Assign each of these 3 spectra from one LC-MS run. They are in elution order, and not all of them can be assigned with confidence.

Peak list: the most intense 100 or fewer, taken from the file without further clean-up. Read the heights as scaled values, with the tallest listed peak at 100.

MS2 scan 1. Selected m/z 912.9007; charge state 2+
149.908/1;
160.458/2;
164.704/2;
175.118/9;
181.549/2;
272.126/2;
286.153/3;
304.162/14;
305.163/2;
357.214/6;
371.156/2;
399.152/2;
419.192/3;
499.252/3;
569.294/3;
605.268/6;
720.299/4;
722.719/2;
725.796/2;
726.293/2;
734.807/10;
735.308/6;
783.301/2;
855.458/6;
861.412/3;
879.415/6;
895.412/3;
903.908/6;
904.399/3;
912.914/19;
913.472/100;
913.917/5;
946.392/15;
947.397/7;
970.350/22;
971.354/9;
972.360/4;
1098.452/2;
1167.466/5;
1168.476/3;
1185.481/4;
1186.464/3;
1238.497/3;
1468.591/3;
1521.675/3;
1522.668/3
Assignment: IKDPDASKPEDWDER with an aluminium ion in place of three protons (+23.958 Da); the site is not settled (prob. 90%)
Measured neutral mass: 1823.787 Da
Annotated peaks: y1+ 175.118, y2+ 304.162, y3+ 419.192, y4+ 605.268, y5+ 720.299, y7+ 970.350, y8+ 1098.452, y9+ 1185.481, y12+ 1468.591, y12++ 734.807, b3+ 357.214, b5+ 569.294, b8+ 855.458, y2-H2O+ 286.153, y9-H2O+ 1167.466, y10-H2O+ 1238.497, y12-H2O++ 725.796, y13-H2O++ 783.301, precursor-H2O++ 903.908, internal PDAS 371.156, internal DPDA 399.152, internal PDASK 499.252, y2+ iso1 305.163, y12-H2O++ iso1 726.293, y12++ iso1 735.308, y7+ iso1 971.354, y7+ iso2 972.360, y9-H2O+ iso1 1168.476

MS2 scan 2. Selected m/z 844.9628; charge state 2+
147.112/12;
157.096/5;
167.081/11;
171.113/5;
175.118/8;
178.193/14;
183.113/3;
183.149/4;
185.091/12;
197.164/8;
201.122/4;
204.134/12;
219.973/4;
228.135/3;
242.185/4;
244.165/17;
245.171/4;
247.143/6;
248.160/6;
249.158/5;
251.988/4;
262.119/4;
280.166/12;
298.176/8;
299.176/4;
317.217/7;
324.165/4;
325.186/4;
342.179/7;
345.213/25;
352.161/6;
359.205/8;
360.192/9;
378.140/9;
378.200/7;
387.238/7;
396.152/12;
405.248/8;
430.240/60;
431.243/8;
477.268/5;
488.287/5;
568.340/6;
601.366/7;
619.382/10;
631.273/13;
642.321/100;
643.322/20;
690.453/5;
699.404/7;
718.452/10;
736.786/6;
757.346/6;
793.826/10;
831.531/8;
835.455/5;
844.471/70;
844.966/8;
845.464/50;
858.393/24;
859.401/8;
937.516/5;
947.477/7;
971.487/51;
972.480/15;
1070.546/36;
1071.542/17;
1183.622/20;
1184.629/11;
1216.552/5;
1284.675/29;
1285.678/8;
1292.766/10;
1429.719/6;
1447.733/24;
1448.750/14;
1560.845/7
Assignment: KLYTLVLTDPDAPSR (prob. 99%)
Chemical formula: C76H125N19O24 | Calculated mass: 1687.9145 Da | Bond coverage: 12 of 14 | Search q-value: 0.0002 | Measured neutral mass: 1687.911 Da
Annotated peaks: y1+ 175.118, y3+ 359.205, y4+ 430.240, y6+ 642.321, y7+ 757.346, y8+ 858.393, y9+ 971.487, y10+ 1070.546, y11+ 1183.622, y12+ 1284.675, y13+ 1447.733, y14+ 1560.845, b2+ 242.185, b3+ 405.248, b5+ 619.382, b6+ 718.452, b7+ 831.531, y3-NH3+ 342.179, y13-H2O+ 1429.719, b3-H2O+ 387.238, b4-H2O+ 488.287, b5-H2O+ 601.366, a6+ 690.453, precursor++ 844.966, internal PS-CO 157.096, internal PS-H2O 167.081, internal PS 185.091, internal LYT-H2O 360.192, internal LYT 378.200, internal YTLV 477.268, y4+ iso1 431.243, y6+ iso1 643.322, y8+ iso1 859.401, y10+ iso1 1071.542, y11+ iso1 1184.629, y12+ iso1 1285.678

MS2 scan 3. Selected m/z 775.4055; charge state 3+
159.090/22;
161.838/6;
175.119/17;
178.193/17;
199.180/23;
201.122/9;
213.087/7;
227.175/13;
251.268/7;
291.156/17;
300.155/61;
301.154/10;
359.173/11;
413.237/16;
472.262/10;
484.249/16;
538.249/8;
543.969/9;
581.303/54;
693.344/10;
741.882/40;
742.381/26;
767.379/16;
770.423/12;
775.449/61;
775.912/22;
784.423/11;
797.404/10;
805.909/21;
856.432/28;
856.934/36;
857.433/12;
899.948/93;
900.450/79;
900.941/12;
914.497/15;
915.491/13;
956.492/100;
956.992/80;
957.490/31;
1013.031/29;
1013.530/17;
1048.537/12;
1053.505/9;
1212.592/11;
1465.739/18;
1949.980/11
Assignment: ADLLLSTQPGREEGSPLELE(+14.02)R (prob. 20%); ADLLLSTQPGREEGSPLE(+14.02)LER (prob. 15%)
Positional isomers that this scan does not fully resolve.
Measured neutral mass: 2323.195 Da
Annotated peaks for the leading candidate: y1+ 175.119, y8+ 914.497, y13++ 741.882, y14++ 805.909, y15++ 856.432, y16++ 899.948, y17++ 956.492, y18++ 1013.031, b3+ 300.155, b4+ 413.237, y2-NH3+ 301.154, internal LL-CO 199.180, internal LS 201.122, internal LL 227.175, y13++ iso1 742.381, y15++ iso1 856.934, y15++ iso2 857.433, y16++ iso1 900.450, y17++ iso1 956.992, y17++ iso2 957.490, y18++ iso1 1013.530

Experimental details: Sample origin: Homo sapiens. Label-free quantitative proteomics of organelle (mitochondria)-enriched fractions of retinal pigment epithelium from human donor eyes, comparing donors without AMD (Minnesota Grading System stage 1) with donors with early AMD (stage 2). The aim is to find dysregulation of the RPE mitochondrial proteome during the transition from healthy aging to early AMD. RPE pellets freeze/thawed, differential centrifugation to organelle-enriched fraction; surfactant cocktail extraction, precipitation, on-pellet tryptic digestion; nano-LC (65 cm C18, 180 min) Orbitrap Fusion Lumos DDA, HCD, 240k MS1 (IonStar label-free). Sample conditions: material: retinal pigment epithelium, organelle-enriched fraction; clinical group: early AMD (Minnesota Grading System stage 2). Digestion protease: trypsin. These spectra were measured on Orbitrap Fusion Lumos.